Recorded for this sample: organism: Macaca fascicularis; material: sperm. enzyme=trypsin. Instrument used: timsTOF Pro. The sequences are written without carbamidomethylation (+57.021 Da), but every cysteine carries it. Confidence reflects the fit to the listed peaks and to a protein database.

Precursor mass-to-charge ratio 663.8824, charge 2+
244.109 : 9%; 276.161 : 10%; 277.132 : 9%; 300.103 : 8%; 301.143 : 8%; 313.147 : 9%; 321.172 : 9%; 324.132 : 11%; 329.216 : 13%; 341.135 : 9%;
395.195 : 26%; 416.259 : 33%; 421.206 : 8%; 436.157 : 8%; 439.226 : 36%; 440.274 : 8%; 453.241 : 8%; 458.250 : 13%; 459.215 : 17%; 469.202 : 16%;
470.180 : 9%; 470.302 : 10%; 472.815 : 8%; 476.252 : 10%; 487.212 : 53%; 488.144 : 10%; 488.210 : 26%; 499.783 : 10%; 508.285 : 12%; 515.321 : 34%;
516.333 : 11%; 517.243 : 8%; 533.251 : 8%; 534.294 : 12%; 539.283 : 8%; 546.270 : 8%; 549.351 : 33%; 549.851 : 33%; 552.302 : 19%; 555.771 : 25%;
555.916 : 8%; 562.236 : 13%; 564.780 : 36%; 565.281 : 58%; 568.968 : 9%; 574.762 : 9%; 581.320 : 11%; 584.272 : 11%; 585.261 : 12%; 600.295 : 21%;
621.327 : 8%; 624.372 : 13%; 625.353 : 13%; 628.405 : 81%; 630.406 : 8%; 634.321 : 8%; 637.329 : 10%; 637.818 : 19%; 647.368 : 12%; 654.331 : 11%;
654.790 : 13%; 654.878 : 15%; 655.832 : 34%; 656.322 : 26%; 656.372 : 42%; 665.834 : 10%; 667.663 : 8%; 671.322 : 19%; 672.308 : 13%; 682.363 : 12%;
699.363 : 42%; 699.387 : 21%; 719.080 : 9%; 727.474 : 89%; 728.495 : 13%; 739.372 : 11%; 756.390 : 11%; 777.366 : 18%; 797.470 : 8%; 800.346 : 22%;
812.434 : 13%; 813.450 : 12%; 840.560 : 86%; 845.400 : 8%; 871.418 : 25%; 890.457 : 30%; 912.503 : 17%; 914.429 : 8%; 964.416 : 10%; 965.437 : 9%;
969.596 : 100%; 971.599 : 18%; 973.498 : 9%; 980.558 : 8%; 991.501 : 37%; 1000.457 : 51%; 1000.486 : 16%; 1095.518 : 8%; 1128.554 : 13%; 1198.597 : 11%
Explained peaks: y3 +QLR at 416.259 | y4 +V at 515.321 | y5 +L at 628.405 | y6 +V at 727.474 | y7 +L at 840.560 | y8 +E at 969.596 | y9^2 +K at 549.351 | b4 at 487.212 | b5 +L at 600.295 | b6 +V at 699.363 | b7 +L at 812.434 | b4-18 at 469.202 | b4-17 at 470.180 | a4 at 459.215 | prec-18^2 at 654.878 | y9^2+i at 549.851
Candidate peptides: {"NDKELVLVQLR": "very high"}
Modified residues: none | Monoisotopic mass: 1325.7667 Da | Intensity explained: 35% | Bond coverage: 7 of 10 | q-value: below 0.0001 | Measured neutral mass: 1325.750 Da